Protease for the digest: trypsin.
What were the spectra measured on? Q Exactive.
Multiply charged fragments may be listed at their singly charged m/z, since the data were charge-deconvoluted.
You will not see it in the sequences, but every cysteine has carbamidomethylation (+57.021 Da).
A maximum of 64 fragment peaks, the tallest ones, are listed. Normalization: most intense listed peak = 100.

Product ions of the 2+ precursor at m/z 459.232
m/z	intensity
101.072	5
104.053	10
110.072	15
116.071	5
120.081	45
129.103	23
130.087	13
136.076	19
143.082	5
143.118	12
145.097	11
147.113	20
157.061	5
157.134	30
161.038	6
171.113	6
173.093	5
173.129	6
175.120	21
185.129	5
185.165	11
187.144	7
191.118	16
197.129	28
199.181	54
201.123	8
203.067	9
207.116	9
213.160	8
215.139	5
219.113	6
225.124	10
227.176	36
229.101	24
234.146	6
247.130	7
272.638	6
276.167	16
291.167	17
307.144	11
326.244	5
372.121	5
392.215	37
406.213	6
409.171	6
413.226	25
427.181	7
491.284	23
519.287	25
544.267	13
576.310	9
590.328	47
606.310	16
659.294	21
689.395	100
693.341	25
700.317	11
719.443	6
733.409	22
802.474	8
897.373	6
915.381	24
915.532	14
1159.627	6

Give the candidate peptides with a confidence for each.
[Gln->pyro-Glu]-QLSDVTGSK
Assignment confidence: very high, 99%

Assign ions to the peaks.
y1 147.11, y2 234.15, y3 291.17, y4 392.22, y5 491.28, y6 606.31, y7 693.34, b2 225.12, b4 427.18, y1-H2O 129.10, y1-NH3 130.09, b4-H2O 409.17, a2 197.13, immonium Q 101.07

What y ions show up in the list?
y1, y2, y3, y4, y5, y6 and y7.

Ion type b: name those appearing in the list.
b2 and b4.

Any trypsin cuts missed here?
No missed cleavages.